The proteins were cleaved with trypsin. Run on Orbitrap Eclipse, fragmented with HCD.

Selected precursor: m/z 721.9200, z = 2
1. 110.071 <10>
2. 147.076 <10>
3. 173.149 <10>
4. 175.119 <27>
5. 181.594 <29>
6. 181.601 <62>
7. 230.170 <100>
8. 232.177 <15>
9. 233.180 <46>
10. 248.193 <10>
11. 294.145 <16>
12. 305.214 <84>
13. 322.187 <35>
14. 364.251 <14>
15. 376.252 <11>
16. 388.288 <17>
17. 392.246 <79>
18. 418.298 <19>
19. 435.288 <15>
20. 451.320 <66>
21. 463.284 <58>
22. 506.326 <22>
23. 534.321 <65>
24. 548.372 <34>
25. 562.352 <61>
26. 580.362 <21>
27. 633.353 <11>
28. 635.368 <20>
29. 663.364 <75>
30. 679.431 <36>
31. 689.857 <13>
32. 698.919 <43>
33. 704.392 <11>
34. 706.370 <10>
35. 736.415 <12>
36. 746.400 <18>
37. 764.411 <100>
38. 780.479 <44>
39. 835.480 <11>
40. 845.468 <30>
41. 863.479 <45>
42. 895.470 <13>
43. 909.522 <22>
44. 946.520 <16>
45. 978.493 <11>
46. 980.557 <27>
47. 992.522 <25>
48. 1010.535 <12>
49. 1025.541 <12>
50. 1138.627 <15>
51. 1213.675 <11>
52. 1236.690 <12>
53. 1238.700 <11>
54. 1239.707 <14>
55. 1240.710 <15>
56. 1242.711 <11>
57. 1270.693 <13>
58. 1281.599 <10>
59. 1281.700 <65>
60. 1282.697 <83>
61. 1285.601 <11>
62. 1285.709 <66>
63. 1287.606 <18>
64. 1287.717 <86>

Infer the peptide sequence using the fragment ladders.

Precursor (2+) at m/z 721.9200: neutral mass 1441.825 Da.

Reading the y ions from the C-terminus, with water plus a proton (19.018) as the start:
y1 451.320: +432.302 = K(+304.21)
y2 580.362: +129.042 = tentatively E
y3 679.431: +99.069 = V
y4 780.479: +101.048 = T
y5 909.522: +129.043 = E
y6 980.557: +71.035 = A
Taking the last y ion from MH+ leaves 462.28 = a gap that may be A + S, or G + T, after taking off the terminal +304.21 (this step gives no order)

b series, N-terminal residue first, counted from a proton (1.007):
b1 392.246: +391.239 = S with the terminal +304.21
b2 463.284: +71.038 = A
b3 534.321: +71.037 = A
b4 663.364: +129.043 = E
b5 764.411: +101.047 = T
b6 863.479: +99.068 = V
b7 992.522: +129.043 = tentatively E
Gap between the last b ion and the whole peptide (MH+, less water): 432.30 = K(+304.21)

The steps fix (tmtpro)-SAAETV(129.043 Da)K(tmtpro), where a mass stands for residues that they leave open.

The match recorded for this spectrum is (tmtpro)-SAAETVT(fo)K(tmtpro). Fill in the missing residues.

Gap 129.043 -> T(fo) (129.043)
Peptide mass: 1441.827 Da (calculated).

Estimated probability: 0.90
Fragment annotation: 451.320 = y1, 580.362 = y2, 679.431 = y3, 780.479 = y4, 909.522 = y5, 980.557 = y6, 392.246 = b1, 463.284 = b2, 534.321 = b3, 663.364 = b4, 764.411 = b5, 863.479 = b6, 992.522 = b7, 562.352 = y2-H2O, 746.400 = b5-H2O, 845.468 = b6-H2O, 364.251 = a1, 435.288 = a2, 506.326 = a3, 635.368 = a4, 736.415 = a5, 835.480 = a6, 305.214 = intact tag